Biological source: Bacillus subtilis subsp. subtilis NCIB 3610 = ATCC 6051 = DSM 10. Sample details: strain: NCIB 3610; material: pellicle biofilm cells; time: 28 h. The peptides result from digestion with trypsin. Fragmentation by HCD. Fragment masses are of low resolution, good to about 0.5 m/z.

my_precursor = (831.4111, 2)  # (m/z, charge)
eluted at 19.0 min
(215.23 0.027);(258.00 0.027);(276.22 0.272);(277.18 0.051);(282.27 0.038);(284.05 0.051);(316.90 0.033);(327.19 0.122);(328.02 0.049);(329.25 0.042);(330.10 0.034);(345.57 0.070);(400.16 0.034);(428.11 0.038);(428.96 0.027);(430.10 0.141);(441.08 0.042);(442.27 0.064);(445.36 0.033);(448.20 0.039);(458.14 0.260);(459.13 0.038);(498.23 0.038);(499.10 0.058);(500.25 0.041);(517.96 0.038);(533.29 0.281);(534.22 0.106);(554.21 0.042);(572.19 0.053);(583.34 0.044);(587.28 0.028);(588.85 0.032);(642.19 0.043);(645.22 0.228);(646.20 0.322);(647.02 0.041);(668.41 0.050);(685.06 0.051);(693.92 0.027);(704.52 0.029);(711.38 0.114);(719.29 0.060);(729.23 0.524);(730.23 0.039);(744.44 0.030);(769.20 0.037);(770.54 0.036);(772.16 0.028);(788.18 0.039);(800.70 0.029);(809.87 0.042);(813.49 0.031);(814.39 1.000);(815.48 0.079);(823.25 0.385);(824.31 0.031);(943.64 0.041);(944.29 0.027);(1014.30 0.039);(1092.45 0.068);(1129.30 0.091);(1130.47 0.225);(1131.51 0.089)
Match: RDADIATAEADKETR, 99%
PTMs: none
Chemical formula: C66H112N22O28
Error: +3.6 ppm
Bond coverage: 5 of 14
Protein: Flotillin-like protein FloT (floT, O32076)
Location: 209-223
Precursor neutral mass: 1660.808 Da
Residues whose order the peaks leave open: R1-D4, I5-A8, A10-D11, K12-E13, T14-R15
Assignments: 814.39 = b8, 823.25 = prec-NH3++, 533.29 = y4, 276.22 = y2, 458.14 = b4, 430.10 = a4, 534.22 = y4 isotope, 1129.30 = b11, 815.48 = b8 isotope, 719.29 = y6, 441.08 = b4-NH3, 554.21 = b5-NH3, 459.13 = b4 isotope